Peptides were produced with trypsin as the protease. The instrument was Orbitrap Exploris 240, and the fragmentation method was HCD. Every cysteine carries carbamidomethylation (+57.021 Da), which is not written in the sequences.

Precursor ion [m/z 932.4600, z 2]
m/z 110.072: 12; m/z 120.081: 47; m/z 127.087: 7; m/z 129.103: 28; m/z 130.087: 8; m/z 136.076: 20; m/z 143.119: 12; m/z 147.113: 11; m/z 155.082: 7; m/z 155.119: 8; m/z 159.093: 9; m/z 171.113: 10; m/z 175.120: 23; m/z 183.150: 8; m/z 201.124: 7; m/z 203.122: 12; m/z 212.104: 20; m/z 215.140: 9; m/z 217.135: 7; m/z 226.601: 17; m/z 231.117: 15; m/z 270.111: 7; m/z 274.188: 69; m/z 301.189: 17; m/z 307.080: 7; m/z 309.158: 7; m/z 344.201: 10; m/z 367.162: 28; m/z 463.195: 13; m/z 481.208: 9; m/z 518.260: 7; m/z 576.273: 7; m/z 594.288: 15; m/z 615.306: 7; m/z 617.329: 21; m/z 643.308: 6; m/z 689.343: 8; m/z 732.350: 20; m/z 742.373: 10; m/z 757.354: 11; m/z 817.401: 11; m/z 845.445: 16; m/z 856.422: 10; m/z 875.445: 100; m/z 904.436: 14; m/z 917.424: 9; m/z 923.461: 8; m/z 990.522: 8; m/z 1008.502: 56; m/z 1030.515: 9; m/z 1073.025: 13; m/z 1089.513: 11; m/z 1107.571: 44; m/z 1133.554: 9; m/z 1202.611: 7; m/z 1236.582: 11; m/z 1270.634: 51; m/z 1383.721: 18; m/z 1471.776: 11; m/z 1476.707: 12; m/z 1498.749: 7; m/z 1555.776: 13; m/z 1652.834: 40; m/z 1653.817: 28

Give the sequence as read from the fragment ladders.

The precursor appears at m/z 932.4600 with charge 2+; its neutral mass is 1862.905 Da.

y series (read from the C-terminus; start 19.018, water plus a proton):
y1 175.120: +156.102 = R
y2 274.188: +99.068 = V
y4 518.260: +244.072 = a gap consistent with D + E, or M(+15.99) + P
y5 617.329: +99.069 = V
y6 732.350: +115.021 = D
y7 845.445: +113.095 = L/I
y8 1008.502: +163.057 = Y
y9 1107.571: +99.069 = V
y10 1270.634: +163.063 = Y
y11 1383.721: +113.087 = L/I
y12 1498.749: +115.028 = D
y13 1555.776: +57.027 = G
y14 1652.834: +97.058 = P
Between the last y ion and the whole peptide (MH+): 211.08 = a gap consistent with N + P

Starting from a proton (1.007), the b series reads from the N-terminus:
b? 212.104: +211.097 = a gap consistent with N + P
b? 309.158: +97.054 = P
b? 481.208: +172.050 = a gap consistent with D + G
b? 594.288: +113.080 = L/I
b? 757.354: +163.066 = Y
b? 856.422: +99.068 = V

So far the sequence reads [211.097]PGDLYVYLDV[244.072]VR, with masses in place of the unread parts. L = Leu or Ile.

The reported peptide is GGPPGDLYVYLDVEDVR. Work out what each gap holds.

GGP weighs 211.096, for the gap of 211.097.
ED weighs 244.070, for the gap of 244.072.
Its calculated mass is 1862.905 Da, and the precursor gives 1862.905.

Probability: 0.99
Marked peaks: 127.087 [internal GP-CO], 136.076 [imm. Y], 155.082 [internal GP], 175.120 [y1+], 212.104 [b3+], 270.111 [internal PGD], 274.188 [y2+], 309.158 [b4+], 367.162 [internal PPGD], 463.195 [b6-H2O+], 481.208 [b6+], 518.260 [y4+], 576.273 [b7-H2O+], 594.288 [b7+], 617.329 [y5+], 643.308 [internal PPGDLY], 732.350 [y6+], 757.354 [b8+], 845.445 [y7+], 856.422 [b9+], 875.445 [y15++], 923.461 [prec-H2O++], 1008.502 [y8+], 1107.571 [y9+], 1270.634 [y10+], 1383.721 [y11+], 1498.749 [y12+], 1555.776 [y13+], 1652.834 [y14+]
Likely also present: SGPFGQIFRPDNFVFGQSGAGNNWAK (3+, m/z 933.46): 147.113 [y1+], 689.343 [y6+], 817.401 [y8+], 904.436 [y9+], 990.522 [b9+], 1089.513 [y11+], 1236.582 [y12+]